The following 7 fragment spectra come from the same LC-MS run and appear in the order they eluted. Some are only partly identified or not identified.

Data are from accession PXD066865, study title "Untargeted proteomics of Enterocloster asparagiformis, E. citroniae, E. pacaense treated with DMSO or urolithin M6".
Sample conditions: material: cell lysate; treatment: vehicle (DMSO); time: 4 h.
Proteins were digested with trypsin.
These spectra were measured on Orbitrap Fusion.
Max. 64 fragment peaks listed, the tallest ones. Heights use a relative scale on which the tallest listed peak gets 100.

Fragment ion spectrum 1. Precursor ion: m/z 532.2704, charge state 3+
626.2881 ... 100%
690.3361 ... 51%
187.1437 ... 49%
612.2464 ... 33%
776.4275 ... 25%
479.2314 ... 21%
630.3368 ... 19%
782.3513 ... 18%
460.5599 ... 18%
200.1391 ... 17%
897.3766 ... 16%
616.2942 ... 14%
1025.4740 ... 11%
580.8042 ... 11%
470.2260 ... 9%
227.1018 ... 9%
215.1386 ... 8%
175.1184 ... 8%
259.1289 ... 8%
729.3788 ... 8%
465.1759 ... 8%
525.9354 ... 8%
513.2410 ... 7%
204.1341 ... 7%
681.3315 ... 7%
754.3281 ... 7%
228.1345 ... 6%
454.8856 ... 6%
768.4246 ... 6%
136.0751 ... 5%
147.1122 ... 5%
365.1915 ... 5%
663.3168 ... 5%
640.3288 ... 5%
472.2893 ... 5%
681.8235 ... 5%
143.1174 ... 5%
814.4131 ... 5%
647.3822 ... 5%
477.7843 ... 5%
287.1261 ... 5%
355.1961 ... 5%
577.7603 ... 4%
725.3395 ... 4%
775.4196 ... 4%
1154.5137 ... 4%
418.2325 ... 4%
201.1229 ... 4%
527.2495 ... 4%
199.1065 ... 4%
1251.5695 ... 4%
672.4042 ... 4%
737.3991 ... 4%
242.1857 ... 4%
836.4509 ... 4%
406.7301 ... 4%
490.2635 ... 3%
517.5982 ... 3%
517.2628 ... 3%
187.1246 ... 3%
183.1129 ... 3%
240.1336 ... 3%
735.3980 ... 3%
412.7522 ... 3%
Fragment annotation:
- 175.12: y1 +R
- 465.18: y3 +C[+58.0055]E
- 612.25: y4 +F
- 782.35: y6 +GL
- 897.38: y7 +D
- 1025.47: y8 +K
- 513.24: y8²⁺
- 1154.51: y9 +E
- 577.76: y9²⁺
- 1251.57: y10 +P
- 626.29: y10²⁺
- 690.34: y11²⁺ +K
- 460.56: y11³⁺
- 215.14: b2 +TL
- 406.73: b7²⁺
- 681.33: y11-H2O²⁺
- 681.82: y11-NH3²⁺
- 187.14: a2
- 525.94: precursor-H2O³⁺
- 199.11: internal PE-CO
- 227.10: internal PE
- 242.19: internal LK
- 355.20: internal KPE
- 470.23: internal PEKD
- 527.25: internal PEKDG
- 640.33: internal PEKDGL
Leading candidate: TLKPEKDGLFC[+58.0055]ER picked at isotope +1
Assignment confidence: 90%

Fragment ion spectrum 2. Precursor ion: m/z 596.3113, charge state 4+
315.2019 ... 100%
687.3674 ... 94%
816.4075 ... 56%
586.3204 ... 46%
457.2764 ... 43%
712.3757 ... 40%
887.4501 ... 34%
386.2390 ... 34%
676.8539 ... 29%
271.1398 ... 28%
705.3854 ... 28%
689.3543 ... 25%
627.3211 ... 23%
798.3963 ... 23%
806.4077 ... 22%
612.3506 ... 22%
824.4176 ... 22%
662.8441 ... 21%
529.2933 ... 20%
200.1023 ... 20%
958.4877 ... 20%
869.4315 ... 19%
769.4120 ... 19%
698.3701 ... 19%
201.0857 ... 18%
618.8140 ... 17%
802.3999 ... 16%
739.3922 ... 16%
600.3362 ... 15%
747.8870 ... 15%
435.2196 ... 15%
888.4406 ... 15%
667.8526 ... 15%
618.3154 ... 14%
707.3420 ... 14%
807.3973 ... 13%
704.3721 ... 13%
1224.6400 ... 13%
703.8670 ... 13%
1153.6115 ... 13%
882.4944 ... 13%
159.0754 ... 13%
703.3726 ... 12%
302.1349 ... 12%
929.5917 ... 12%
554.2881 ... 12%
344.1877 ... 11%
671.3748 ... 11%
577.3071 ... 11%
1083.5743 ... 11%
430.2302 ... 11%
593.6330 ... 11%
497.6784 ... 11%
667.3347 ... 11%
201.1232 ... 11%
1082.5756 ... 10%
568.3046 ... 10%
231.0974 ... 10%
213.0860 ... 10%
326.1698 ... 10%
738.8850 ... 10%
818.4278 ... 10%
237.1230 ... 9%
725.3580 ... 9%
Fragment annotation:
- 315.20: y3 +PAK
- 386.24: y4 +A
- 457.28: y5 +A
- 586.32: y6 +E
- 687.37: y7 +T
- 344.19: y7²⁺
- 816.41: y8 +E
- 887.45: y9 +A
- 958.49: y10 +A
- 704.37: y21³⁺
- 200.10: b2 +QA
- 271.14: b3 +A
- 824.42: b8
- 627.32: b12²⁺
- 676.85: b13²⁺ +V
- 712.38: b14²⁺ +A
- 747.89: b15²⁺ +A
- 201.12: y2-NH3
- 568.30: y6-H2O
- 798.40: y8-H2O
- 869.43: y9-H2O
- 435.22: y9-H2O²⁺
- 707.34: b7-H2O
- 806.41: b8-H2O
- 807.40: b8-NH3
- 618.32: b12-H2O²⁺
- 618.81: b12-NH3²⁺
- 667.85: b13-H2O²⁺
- 703.37: b14-H2O²⁺
- 703.87: b14-NH3²⁺
- 738.89: b15-H2O²⁺
- 201.09: internal EA
- 213.09: internal TE-H2O
- 231.10: internal TE
- 302.13: internal TEA
- 326.17: internal PVE
- 430.23: internal KTEA
- 739.39: b15-H2O²⁺ M+1
Leading candidate: QAAPVEEVKTEAVAAAETEAAPAK picked at isotope +1
Assignment confidence: 99%
Mods: none; Calculated monoisotopic mass: 2380.2122 Da; Order not shown by the fragments: Q1-A2, P4-V8, K9-A12, P22-K24

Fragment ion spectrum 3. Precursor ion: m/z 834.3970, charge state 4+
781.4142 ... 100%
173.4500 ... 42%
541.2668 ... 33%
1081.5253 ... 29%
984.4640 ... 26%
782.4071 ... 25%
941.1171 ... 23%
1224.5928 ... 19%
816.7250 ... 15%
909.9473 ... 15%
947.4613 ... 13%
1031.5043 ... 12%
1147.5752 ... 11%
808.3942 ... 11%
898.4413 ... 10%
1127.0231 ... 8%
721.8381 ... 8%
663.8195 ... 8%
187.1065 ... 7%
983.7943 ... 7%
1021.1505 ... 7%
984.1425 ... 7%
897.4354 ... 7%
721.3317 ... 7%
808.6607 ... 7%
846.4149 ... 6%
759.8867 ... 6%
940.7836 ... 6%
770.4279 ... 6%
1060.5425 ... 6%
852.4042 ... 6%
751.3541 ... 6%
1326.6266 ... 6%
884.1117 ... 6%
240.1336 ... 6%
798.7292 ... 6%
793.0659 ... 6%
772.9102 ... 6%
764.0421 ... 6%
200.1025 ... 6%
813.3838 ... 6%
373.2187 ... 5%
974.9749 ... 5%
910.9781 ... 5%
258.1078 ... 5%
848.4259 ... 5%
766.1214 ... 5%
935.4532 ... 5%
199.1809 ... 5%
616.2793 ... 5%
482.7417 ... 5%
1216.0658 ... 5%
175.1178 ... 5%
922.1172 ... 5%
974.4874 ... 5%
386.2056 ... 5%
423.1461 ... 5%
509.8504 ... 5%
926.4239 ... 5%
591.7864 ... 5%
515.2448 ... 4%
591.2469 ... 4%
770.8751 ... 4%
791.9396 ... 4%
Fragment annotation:
- 175.12: y1 +R
- 897.44: y8
- 1081.53: y10 +PS
- 541.27: y10²⁺
- 591.79: y11²⁺ +T
- 1326.63: y13 +GS
- 663.82: y13²⁺
- 721.33: y14²⁺ +D
- 770.88: y15²⁺ +V
- 852.40: y16²⁺ +Y
- 751.35: y21³⁺
- 1224.59: y23²⁺ +PV
- 816.73: y23³⁺
- 940.78: y27³⁺
- 983.79: y28³⁺ +E
- 187.11: b2 +VS
- 386.21: b4 +AQ
- 515.24: b5 +E
- 984.46: b10
- 947.46: b18²⁺
- 1216.07: y23-NH3²⁺
- 240.13: b3-H2O
- 721.84: y14²⁺ M+1
Leading candidate: VSAQEGN[Deamidated]SLPVSAFKDYVDGSTPSGSSAYEKR
Assignment confidence: 80%

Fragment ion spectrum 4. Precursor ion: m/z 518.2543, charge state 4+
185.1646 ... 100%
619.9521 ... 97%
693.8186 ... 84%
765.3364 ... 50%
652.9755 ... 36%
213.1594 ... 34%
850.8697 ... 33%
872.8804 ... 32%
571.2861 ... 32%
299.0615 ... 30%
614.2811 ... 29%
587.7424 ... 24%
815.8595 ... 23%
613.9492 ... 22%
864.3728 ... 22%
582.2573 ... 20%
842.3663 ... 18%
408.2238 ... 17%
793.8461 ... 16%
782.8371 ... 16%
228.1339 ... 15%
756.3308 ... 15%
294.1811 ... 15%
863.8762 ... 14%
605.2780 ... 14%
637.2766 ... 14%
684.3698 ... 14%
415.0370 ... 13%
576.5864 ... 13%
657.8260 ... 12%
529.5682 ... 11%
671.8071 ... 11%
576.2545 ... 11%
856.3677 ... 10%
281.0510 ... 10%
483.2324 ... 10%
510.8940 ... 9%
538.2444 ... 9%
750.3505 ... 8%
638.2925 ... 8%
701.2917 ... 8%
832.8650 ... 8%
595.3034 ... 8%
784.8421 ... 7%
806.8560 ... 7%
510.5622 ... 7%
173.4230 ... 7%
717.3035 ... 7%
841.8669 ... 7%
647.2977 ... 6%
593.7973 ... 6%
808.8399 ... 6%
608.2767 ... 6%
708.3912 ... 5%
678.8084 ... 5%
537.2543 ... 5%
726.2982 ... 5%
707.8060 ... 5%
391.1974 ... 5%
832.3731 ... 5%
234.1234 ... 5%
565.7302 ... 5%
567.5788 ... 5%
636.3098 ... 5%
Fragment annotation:
- 294.18: y2 +FK
- 408.22: y3 +N
- 571.29: y4 +Y
- 684.37: y5 +L
- 765.34: y14²⁺
- 510.56: y14³⁺
- 815.86: y15²⁺ +T
- 872.88: y16²⁺ +N
- 582.26: y16³⁺
- 619.95: y17³⁺ +I
- 652.98: y18³⁺ +V
- 213.16: b2 +IV
- 693.82: b14²⁺
- 391.20: y3-NH3
- 707.81: y13-H2O²⁺
- 756.33: y14-H2O²⁺
- 806.86: y15-H2O²⁺
- 863.88: y16-H2O²⁺
- 864.37: y16-NH3²⁺
- 708.39: b7-NH3
- 185.16: a2
- 228.13: internal IN
- 510.89: y14³⁺ M+1
Leading candidate: IVINTPSSHGGIGDLYNFK plus a calcium ion in place of two protons (+37.947 Da), site not determined
Assignment confidence: 90%

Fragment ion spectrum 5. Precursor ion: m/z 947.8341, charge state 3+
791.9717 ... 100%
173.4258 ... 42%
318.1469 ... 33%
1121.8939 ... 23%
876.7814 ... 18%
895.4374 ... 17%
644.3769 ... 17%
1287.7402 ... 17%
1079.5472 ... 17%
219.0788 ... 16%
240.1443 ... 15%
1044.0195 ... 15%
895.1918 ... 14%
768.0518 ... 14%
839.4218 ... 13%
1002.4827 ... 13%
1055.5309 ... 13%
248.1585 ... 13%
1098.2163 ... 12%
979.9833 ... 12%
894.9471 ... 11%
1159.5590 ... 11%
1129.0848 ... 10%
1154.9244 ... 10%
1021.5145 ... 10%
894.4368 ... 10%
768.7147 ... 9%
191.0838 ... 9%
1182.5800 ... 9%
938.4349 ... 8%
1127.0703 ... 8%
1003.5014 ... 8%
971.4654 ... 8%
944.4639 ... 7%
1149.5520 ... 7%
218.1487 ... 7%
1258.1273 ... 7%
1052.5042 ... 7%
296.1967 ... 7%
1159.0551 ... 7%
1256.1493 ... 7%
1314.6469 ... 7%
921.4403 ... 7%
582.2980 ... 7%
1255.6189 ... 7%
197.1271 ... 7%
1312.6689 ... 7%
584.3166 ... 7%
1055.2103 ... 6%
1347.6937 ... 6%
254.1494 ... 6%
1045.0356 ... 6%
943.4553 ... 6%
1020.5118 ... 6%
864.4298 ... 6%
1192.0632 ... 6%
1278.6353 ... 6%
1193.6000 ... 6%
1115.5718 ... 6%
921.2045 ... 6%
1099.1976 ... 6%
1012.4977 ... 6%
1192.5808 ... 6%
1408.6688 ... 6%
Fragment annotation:
- 218.15: y2 +AK
- 944.46: y16²⁺
- 979.98: y17²⁺ +A
- 1044.02: y18²⁺ +K
- 1079.55: y19²⁺ +A
- 1129.08: y20²⁺ +V
- 1193.60: y21²⁺ +E
- 1258.13: y22²⁺ +E
- 1314.65: y23²⁺ +L
- 876.78: y23³⁺
- 584.32: b5
- 1255.62: b22²⁺
- 1347.69: b24²⁺ +IA
- 971.47: y17-NH3²⁺
- 1182.58: b21-NH3²⁺
Leading candidate: LVLEEVAKAENIQVSDERLDEEIAK picked at isotope +1
Assignment confidence: 90%
Mods: none; Calculated monoisotopic mass: 2839.4815 Da; Order not shown by the fragments: L1-V2, E10-E22

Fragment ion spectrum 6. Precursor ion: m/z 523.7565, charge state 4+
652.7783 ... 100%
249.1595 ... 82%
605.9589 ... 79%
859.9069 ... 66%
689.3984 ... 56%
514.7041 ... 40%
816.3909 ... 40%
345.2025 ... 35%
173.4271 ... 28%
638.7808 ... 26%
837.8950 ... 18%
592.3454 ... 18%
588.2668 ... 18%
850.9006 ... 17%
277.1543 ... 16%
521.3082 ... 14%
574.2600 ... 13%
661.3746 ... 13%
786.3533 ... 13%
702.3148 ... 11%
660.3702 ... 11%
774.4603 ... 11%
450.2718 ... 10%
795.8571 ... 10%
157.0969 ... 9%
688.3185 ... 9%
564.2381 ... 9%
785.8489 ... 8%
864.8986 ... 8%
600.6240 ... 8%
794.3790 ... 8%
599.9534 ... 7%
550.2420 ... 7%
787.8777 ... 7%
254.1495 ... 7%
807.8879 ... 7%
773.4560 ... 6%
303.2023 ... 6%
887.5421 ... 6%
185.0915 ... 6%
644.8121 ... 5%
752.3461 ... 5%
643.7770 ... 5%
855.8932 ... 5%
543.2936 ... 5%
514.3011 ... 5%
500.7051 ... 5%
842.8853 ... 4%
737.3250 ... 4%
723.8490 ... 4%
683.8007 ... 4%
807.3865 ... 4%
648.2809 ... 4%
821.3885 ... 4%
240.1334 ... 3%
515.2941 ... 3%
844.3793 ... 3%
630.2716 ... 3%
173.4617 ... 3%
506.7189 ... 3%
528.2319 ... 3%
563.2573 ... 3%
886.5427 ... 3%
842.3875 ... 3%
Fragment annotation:
- 303.20: y3 +GVK
- 450.27: y4 +F
- 521.31: y5 +A
- 592.35: y6 +A
- 689.40: y7 +P
- 345.20: y7²⁺
- 644.81: y12²⁺
- 723.85: y14²⁺ +GT
- 787.88: y16²⁺ +GA
- 816.39: y17²⁺ +G
- 859.91: y18²⁺ +S
- 277.15: b2 +YL
- 807.39: y17-H2O²⁺
- 850.90: y18-H2O²⁺
- 249.16: a2
- 157.10: internal GV
- 185.09: internal PS
- 240.13: internal PAA
- 543.29: internal PAAFGV
- 807.89: y17-H2O²⁺ M+1
Leading candidate: YLPSGGAGTLGYEVPAAFGVK with a calcium ion in place of two protons (+37.947 Da); the site is not settled
Assignment confidence: 90%

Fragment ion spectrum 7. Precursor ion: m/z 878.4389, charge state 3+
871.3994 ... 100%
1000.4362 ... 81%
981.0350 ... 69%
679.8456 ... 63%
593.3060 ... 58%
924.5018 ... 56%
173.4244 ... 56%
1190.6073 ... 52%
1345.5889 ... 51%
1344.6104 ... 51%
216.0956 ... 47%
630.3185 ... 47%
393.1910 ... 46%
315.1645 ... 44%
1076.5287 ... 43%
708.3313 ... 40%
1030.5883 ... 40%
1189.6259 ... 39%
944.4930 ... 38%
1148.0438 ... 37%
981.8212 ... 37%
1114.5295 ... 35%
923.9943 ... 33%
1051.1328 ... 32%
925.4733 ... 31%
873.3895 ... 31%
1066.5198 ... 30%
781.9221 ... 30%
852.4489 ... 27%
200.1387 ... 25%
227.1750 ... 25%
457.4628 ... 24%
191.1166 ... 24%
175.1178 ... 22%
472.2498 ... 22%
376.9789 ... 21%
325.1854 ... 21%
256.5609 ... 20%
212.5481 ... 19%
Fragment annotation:
- 175.12: y1 +R
- 393.19: y3 +MS
- 593.31: y5 +SI
- 708.33: y6 +D
- 871.40: y7 +Y
- 1000.44: y8 +E
- 1344.61: y12
- 1076.53: b11
- 1189.63: b12 +I
- 191.12: a2
Leading candidate: AFLGGLYEGPAIVGSSLEYDSIMSR picked at isotope +1
Assignment confidence: 90%
Mods: none; Calculated monoisotopic mass: 2631.2891 Da; Order not shown by the fragments: A1-A11, G14-L17, S21-I22, M23-S24